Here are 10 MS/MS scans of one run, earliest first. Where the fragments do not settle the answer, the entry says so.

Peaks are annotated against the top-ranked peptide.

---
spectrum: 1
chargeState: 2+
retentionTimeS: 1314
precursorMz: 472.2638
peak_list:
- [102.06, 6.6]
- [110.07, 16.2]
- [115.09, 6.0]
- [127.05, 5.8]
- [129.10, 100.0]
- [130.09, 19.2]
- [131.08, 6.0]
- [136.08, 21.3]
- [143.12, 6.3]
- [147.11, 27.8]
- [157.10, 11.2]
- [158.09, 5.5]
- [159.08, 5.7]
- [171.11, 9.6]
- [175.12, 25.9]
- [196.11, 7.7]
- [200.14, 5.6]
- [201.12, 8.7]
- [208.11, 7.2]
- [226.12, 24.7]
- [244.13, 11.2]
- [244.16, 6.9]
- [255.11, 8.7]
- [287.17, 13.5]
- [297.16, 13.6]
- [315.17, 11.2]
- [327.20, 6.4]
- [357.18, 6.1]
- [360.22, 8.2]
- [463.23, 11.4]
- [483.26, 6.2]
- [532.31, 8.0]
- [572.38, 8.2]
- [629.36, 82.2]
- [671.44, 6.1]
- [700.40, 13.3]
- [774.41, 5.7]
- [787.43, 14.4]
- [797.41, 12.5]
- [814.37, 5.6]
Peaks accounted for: 147.11 is y1, 360.22 is y4, 532.31 is y6, 629.36 is y7, 700.40 is y8, 787.43 is y9, 157.10 is b1, 244.13 is b2, 315.17 is b3, 483.26 is b5, 797.41 is b9, 130.09 is y1-17, 226.12 is b2-18, 297.16 is b3-18, 129.10 is a1, 287.17 is a3, 131.08 is internal SA-28, 159.08 is internal SA
Proposed peptide: (fo)-KSAPATGGVK (highly likely, 85%)

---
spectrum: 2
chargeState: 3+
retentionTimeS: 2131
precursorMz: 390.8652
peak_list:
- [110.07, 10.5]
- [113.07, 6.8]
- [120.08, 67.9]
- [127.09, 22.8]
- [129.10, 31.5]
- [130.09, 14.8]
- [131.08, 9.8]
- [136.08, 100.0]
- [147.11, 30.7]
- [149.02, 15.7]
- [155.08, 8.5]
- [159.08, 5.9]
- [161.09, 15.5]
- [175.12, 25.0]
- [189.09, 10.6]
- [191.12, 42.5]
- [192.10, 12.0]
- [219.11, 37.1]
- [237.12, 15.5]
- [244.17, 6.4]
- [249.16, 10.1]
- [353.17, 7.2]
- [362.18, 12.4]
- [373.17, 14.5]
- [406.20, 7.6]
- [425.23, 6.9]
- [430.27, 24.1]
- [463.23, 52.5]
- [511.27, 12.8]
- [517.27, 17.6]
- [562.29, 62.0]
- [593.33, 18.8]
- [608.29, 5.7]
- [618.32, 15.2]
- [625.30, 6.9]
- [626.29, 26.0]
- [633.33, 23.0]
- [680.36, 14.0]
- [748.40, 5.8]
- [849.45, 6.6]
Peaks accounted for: 147.11 is y1, 748.40 is y6, 849.45 is y7, 425.23 is y7^2, 159.08 is b2, 129.10 is y1-18, 130.09 is y1-17, 131.08 is a2, 136.08 is immonium Y
Proposed peptide: GTYTDC(pam)AIKK (less likely, 35%)

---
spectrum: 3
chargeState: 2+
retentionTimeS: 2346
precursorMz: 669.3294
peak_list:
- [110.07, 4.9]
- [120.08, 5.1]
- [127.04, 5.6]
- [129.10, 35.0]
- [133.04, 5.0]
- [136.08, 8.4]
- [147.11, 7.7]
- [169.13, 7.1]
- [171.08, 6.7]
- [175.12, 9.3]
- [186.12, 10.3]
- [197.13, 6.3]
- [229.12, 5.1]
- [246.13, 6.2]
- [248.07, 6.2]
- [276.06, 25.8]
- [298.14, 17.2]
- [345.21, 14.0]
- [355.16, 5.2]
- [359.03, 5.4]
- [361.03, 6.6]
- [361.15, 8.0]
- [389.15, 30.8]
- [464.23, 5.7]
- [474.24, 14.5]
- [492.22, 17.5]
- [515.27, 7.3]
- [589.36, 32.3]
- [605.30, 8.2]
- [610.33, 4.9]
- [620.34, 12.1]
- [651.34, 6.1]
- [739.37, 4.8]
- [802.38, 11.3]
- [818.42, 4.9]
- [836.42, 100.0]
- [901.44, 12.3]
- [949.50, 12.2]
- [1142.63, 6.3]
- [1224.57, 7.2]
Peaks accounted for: 147.11 is y1, 345.21 is y3, 610.33 is y5, 739.37 is y6, 836.42 is y7, 949.50 is y8, 1224.57 is y10, 229.12 is b2, 389.15 is b3, 129.10 is y1-18, 818.42 is y7-18, 361.15 is a3, 248.07 is internal N(deam)C(cam)-28, 276.06 is internal N(deam)C(cam), 355.16 is internal PEQ, 464.23 is internal QHPT, 492.22 is internal PEQH, 110.07 is immonium H, 133.04 is immonium C(cam)
Proposed peptide: IN(deam)C(cam)IPEQHPTK (almost certain, 99%)

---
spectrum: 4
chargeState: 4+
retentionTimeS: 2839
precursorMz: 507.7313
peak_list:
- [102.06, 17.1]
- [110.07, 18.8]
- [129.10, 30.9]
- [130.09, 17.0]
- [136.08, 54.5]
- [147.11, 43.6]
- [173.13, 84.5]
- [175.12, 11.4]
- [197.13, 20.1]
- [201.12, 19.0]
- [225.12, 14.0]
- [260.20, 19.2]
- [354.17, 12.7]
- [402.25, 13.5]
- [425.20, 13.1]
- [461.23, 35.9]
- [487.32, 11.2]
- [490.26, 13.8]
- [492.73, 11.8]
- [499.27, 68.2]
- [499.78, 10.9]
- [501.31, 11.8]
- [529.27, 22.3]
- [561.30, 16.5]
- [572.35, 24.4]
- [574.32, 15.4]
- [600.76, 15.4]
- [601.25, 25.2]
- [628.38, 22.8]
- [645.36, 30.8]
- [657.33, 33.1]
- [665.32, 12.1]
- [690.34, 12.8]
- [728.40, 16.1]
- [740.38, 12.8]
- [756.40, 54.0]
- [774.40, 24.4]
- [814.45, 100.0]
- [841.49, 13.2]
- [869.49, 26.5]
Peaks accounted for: 147.11 is y1, 740.38 is y5, 492.73 is y7^2, 600.76 is y9^2, 601.25 is y14^3, 665.32 is b6, 129.10 is y1-18, 130.09 is y1-17, 102.06 is immonium E, 110.07 is immonium H, 136.08 is immonium Y
Proposed peptide: IIHEDGYSEDEC(cam)K(me)QYK (less likely, 35%)

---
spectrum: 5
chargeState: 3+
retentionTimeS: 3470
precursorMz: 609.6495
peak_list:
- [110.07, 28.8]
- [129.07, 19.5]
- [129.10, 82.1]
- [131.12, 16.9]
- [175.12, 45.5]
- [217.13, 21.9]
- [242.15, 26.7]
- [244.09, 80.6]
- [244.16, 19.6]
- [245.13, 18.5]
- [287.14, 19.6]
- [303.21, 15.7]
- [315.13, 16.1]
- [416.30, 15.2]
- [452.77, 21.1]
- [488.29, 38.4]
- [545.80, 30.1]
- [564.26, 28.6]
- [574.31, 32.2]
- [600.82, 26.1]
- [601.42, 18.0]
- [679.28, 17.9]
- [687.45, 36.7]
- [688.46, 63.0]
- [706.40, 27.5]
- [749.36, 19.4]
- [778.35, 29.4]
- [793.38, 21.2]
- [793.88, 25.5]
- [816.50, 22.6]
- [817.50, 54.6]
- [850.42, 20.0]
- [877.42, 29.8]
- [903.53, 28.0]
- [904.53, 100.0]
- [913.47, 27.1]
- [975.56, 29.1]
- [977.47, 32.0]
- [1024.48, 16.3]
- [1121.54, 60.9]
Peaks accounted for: 175.12 is y1, 564.26 is y4, 679.28 is y5, 778.35 is y6, 877.42 is y7, 1024.48 is y8, 1121.54 is y9, 793.38 is y14^2, 706.40 is b7, 242.15 is internal LGA, 110.07 is immonium H, 793.88 is y14^2 isotope
Proposed peptide: KLGAQAHPFVVDC(pam)SQR (more likely than not, 70%)

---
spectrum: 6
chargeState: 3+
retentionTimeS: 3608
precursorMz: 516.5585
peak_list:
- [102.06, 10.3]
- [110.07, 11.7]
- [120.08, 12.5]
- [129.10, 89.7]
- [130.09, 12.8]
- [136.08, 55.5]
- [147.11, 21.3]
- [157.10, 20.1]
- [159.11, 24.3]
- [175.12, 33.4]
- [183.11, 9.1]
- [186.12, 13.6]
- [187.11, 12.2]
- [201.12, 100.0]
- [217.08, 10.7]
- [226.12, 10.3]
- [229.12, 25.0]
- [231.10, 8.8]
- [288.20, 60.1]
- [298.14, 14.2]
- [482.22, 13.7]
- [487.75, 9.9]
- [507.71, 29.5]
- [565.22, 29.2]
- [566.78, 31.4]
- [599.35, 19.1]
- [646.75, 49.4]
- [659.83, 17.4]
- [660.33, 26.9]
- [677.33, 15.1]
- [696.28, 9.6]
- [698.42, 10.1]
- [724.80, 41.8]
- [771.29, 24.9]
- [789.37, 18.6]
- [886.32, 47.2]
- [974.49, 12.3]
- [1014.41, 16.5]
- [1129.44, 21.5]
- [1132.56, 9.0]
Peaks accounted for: 175.12 is y1, 482.22 is y3, 771.29 is y5, 886.32 is y6, 1014.41 is y7, 507.71 is y7^2, 1129.44 is y8, 565.22 is y8^2, 646.75 is y9^2, 696.28 is y10^2, 724.80 is y11^2, 157.10 is b2, 129.10 is a2, 120.08 is immonium F, 136.08 is immonium Y
Proposed peptide: VGVYDKDC(pam)DC(cam)FR (more likely than not, 75%)

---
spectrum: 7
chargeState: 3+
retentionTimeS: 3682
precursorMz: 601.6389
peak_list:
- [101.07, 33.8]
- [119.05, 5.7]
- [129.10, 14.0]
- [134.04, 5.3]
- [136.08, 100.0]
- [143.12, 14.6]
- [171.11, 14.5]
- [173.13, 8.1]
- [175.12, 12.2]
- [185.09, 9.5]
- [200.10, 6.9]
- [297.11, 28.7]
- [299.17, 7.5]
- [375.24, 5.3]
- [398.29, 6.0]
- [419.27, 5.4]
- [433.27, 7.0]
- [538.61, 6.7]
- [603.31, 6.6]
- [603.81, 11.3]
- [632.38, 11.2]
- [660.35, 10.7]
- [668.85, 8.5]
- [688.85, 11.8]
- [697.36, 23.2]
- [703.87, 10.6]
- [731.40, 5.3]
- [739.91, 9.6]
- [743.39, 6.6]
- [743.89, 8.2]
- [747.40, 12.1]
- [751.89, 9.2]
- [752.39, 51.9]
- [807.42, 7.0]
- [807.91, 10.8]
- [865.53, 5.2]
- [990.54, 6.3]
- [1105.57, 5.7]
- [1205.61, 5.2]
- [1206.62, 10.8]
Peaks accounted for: 134.04 is y1, 297.11 is y2, 398.29 is b3, 865.53 is b8, 433.27 is b8^2, 668.85 is b12^2, 697.36 is b13^2, 688.85 is b13-17^2, 101.07 is immonium Q, 136.08 is immonium Y
Proposed peptide: RIKPEGAIQNNDGLYD (highly likely, 90%)

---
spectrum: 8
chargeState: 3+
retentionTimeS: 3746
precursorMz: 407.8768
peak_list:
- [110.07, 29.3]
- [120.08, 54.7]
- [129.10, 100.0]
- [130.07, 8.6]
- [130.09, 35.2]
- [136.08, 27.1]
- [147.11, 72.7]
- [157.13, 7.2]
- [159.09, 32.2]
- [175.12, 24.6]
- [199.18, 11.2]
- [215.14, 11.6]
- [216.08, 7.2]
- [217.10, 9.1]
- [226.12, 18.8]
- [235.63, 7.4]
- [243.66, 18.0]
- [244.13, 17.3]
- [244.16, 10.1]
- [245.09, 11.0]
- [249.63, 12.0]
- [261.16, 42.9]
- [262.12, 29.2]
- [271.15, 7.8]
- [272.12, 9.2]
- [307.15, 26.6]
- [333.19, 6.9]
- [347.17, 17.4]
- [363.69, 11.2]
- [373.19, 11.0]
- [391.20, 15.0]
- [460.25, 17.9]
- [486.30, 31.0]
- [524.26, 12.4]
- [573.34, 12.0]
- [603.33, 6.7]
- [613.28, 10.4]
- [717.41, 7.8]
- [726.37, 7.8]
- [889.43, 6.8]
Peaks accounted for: 147.11 is y1, 333.19 is y2, 249.63 is b3^2, 613.28 is b4, 307.15 is b4^2, 726.37 is b5, 363.69 is b5^2, 889.43 is b6, 129.10 is y1-18, 130.09 is y1-17, 110.07 is immonium H, 120.08 is immonium F, 136.08 is immonium Y, 159.09 is immonium W
Proposed peptide: FRH(cam)DLYWK (more likely than not, 70%)

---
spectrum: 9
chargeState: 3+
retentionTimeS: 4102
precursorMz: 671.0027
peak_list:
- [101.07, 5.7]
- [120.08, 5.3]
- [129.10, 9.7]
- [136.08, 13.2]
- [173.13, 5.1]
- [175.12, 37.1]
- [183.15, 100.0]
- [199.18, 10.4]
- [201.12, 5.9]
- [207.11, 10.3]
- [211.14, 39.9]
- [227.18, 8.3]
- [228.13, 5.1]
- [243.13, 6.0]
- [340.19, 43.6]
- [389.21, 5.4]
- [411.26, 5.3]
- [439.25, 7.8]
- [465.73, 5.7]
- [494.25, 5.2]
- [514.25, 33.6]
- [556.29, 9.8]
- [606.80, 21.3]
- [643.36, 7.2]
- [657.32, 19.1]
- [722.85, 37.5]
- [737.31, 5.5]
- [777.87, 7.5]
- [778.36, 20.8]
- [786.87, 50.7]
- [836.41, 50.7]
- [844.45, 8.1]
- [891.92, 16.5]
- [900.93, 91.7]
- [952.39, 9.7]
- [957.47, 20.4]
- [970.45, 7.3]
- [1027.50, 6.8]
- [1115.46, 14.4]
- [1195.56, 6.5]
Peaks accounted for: 175.12 is y1, 389.21 is y3, 494.25 is y8^2, 606.80 is y10^2, 657.32 is y11^2, 722.85 is y12^2, 786.87 is y13^2, 836.41 is y14^2, 900.93 is y15^2, 957.47 is y16^2, 211.14 is b2, 340.19 is b3, 439.25 is b4, 970.45 is y8-17, 1195.56 is y10-17, 777.87 is y13-18^2, 778.36 is y13-17^2, 891.92 is y15-18^2, 183.15 is a2, 411.26 is a4, 228.13 is internal VQ, 243.13 is internal IE, 101.07 is immonium Q
Proposed peptide: PIEVQMTPQPSREEVDR (almost certain, 99%)

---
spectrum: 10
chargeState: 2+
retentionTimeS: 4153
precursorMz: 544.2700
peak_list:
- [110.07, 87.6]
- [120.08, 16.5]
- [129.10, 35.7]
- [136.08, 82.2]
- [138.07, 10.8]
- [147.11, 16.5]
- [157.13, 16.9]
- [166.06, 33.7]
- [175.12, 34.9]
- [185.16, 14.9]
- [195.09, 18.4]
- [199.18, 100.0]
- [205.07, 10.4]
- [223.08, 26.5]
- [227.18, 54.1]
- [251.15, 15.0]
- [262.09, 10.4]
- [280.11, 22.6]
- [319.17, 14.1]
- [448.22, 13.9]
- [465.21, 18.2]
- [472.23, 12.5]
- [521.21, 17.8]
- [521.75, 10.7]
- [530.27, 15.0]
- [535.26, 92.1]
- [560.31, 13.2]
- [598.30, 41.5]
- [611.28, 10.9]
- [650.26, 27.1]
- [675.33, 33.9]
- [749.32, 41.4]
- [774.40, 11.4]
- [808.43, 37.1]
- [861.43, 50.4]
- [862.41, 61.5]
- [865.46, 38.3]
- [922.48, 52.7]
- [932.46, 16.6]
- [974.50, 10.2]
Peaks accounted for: 175.12 is y1, 598.30 is y4, 808.43 is y6, 865.46 is y7, 922.48 is y8, 166.06 is b1, 223.08 is b2, 280.11 is b3, 205.07 is b2-18, 262.09 is b3-18, 472.23 is b5-18, 138.07 is a1, 195.09 is a2, 535.26 is precursor-18^2, 110.07 is immonium H, 136.08 is immonium Y
Proposed peptide: (fo)-HGGPLPYYR (highly likely, 85%)

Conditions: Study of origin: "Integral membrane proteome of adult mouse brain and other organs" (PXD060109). Organism of origin: Mus musculus. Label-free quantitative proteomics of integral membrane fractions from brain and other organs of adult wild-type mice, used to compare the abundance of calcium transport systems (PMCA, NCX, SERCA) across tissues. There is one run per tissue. Sample conditions: genotype: wild type; material: intestine; extract: integral membrane fraction (carbonate-extracted); time: adult. Protease for the digest: trypsin.